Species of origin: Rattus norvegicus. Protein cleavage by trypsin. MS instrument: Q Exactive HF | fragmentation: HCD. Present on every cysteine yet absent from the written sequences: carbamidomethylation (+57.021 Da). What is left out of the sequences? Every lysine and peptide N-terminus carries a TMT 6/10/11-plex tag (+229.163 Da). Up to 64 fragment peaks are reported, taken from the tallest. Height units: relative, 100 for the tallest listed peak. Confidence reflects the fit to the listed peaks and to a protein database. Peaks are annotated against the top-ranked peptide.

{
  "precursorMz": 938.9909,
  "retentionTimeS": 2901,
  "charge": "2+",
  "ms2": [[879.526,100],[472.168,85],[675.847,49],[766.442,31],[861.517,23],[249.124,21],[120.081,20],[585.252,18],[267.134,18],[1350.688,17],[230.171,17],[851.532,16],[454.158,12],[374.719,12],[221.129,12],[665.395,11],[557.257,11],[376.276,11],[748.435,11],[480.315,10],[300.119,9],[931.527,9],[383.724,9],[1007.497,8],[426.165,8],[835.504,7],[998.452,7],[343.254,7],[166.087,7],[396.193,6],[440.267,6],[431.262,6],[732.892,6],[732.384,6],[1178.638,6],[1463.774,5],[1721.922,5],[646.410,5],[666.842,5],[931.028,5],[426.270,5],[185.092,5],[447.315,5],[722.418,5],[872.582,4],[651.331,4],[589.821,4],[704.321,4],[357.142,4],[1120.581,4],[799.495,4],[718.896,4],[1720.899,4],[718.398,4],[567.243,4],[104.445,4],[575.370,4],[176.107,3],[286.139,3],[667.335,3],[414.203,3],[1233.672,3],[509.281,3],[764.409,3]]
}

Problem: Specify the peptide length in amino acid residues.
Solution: It contains 15 residues.

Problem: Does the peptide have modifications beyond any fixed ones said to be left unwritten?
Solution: Nope.

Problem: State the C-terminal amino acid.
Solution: F (phenylalanine).

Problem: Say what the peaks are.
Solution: 166.087 -> y1 | 267.134 -> y2 | 414.203 -> y3 | 998.452 -> y9 | 343.254 -> b1 | 480.315 -> b2 | 665.395 -> b4 | 766.442 -> b5 | 879.526 -> b6 | 1178.638 -> b9 | 589.821 -> b9^2 | 1350.688 -> b11 | 675.847 -> b11^2 | 1463.774 -> b12 | 732.384 -> b12^2 | 249.124 -> y2-H2O | 396.193 -> y3-H2O | 509.281 -> y4-H2O | 748.435 -> b5-H2O | 861.517 -> b6-H2O | 666.842 -> b11-H2O^2 | 667.335 -> b11-NH3^2 | 851.532 -> a6 | 185.092 -> PS internal | 286.139 -> GDI internal | 300.119 -> PSD internal | 357.142 -> PSDG internal | 472.168 -> PSDGD internal | 585.252 -> PSDGDI internal | 120.081 -> immonium F | 230.171 -> cleaved tag | 732.892 -> b12^2+i

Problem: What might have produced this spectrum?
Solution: {"IHGQTIPSDGDIFTF": "almost certain"}